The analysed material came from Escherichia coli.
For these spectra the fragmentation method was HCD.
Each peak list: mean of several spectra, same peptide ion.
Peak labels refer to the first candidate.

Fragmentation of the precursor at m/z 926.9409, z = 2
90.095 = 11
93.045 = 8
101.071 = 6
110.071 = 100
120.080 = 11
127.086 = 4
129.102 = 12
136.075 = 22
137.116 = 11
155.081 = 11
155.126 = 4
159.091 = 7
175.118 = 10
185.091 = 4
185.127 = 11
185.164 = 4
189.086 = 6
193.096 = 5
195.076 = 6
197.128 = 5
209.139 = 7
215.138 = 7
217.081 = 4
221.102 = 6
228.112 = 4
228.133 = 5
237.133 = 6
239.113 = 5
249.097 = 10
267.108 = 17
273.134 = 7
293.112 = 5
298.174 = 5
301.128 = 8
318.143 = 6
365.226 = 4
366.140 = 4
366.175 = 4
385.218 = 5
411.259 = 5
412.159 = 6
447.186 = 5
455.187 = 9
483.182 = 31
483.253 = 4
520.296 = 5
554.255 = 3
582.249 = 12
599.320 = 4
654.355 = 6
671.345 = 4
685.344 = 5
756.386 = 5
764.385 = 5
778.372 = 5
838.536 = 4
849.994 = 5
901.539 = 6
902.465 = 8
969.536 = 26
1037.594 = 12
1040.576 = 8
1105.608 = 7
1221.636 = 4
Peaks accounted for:
imm(H)	110.071
b4	483.182
b5	582.249
a4	455.187
a2	189.086
b7-H2O	778.372
b2	217.081
EHV internal	366.175
a5	554.255
Potential peptides:
1. [Carboxymethyl]-SAEHVLTMLNEHEVK[Carboxymethyl] (confidence 0.60)